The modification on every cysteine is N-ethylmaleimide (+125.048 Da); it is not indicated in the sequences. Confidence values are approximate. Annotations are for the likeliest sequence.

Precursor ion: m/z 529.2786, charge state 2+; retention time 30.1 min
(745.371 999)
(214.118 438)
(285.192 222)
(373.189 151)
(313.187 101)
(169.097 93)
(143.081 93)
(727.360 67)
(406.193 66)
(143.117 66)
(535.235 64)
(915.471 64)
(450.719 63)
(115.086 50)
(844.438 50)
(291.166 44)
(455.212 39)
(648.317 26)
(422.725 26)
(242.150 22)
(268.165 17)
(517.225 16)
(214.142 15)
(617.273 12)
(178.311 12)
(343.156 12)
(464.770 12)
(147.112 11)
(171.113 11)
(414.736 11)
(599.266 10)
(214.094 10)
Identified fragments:
ion	m/z
a2	115.086
b2	143.081
internal-AV-CO	143.117
y1	147.112
internal-AV	171.113
b3	214.118
internal-AAV	242.150
internal-AVP	268.165
a4	285.192
y3	291.166
b4	313.187
y7²⁺	373.189
y4	406.193
y8²⁺	422.725
internal-PIEN[Deamidated]	455.212
y5-H2O	517.225
y5	535.235
internal-PIEN[Deamidated]GS	599.266
y6	648.317
y7-H2O	727.360
y7	745.371
y8	844.438
y9	915.471
Ranking: {"AAAVPIEN[Deamidated]GSK": 0.99}
PTMs: deamidation on N8
Elemental formula: C45H76N12O17
Share of listed intensity explained: 92%
Neutral mass: 1056.543 Da

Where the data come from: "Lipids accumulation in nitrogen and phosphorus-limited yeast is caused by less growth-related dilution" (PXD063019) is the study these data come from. Organisms in this study: Yarrowia lipolytica and Rhodotorula toruloides. Conditions of this sample: strain: IFO0880; material: cells; method: label-free data-dependent acquisition, Orbitrap Fusion Lumos. Proteins were digested with trypsin. Ion dissociation was performed by HCD.